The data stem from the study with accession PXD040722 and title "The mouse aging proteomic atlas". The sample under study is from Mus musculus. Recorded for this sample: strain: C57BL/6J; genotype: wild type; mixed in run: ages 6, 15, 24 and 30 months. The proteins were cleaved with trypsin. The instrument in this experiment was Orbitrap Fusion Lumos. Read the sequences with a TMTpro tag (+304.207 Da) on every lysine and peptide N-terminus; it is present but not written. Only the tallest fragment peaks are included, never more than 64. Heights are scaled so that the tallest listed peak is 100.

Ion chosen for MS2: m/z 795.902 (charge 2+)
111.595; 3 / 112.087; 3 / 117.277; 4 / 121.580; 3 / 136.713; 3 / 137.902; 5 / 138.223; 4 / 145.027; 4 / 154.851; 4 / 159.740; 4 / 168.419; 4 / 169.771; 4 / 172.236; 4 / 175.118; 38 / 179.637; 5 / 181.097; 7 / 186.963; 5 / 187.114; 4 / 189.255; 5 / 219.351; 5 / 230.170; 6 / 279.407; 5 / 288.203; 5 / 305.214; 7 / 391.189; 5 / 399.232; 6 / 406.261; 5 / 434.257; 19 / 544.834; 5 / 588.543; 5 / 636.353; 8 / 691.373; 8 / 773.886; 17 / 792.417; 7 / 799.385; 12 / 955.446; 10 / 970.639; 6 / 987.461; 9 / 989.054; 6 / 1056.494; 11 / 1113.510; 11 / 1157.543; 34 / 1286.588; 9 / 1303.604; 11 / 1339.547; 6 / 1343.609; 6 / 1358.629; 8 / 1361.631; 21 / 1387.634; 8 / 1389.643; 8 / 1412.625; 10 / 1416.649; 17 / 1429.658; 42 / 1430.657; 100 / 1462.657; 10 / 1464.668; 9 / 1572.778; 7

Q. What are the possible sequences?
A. ETTM(+31.99)TSSTQIR
P(correct): 90%

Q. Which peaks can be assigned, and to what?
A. y1 at 175.12, y2 at 288.20, y6 at 691.37, y7 at 792.42, y8 at 955.45, y9 at 1056.49, y10 at 1157.54, b1 at 434.26, b3 at 636.35, b4 at 799.39, b6 at 987.46, b9 at 1303.60, y3-NH3 at 399.23, b9-NH3 at 1286.59, a1 at 406.26, imm. R-NH3 at 112.09, tag ion at 305.21

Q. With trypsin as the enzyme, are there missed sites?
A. None were missed.

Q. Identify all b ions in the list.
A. b1, b3, b4, b6 and b9.

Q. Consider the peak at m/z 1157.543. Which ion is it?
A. m/z 1157.543 is y10: the last 10 residues (TTMTSSTQIR), charge 1+.